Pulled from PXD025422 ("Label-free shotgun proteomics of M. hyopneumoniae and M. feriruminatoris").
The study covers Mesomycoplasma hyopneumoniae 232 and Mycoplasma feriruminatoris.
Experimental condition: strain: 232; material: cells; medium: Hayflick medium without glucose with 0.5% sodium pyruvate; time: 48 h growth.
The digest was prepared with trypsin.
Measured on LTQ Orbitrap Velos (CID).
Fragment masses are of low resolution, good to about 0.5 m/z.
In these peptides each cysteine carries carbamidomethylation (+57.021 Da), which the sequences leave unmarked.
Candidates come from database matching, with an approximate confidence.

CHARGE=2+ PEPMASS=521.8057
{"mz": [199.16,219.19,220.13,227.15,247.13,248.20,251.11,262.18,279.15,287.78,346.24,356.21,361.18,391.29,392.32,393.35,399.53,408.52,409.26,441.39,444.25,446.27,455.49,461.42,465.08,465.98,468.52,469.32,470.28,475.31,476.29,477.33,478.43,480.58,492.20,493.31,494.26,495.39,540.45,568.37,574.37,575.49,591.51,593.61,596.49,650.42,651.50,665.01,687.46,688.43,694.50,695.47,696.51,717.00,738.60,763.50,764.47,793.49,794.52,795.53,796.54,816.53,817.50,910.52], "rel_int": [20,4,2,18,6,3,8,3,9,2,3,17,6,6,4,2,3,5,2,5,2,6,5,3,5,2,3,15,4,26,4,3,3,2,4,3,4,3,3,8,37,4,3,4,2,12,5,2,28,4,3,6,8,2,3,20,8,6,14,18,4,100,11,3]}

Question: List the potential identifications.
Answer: LIEIVNWR (0.99)

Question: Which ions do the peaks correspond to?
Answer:
ion	m/z
a2	199.16
b2	227.15
b3	356.21
y2	361.18
b4	469.32
b4 iso1	470.28
y3	475.31
y3 iso1	476.29
b5	568.37
y4	574.37
y4 iso1	575.49
y5	687.46
y5 iso1	688.43
y6	816.53
y6 iso1	817.50

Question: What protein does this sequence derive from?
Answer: DUF1410 domain-containing protein (mhp447, Q600K8, Mesomycoplasma hyopneumoniae), residues 3489 to 3496.

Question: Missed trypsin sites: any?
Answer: No, none.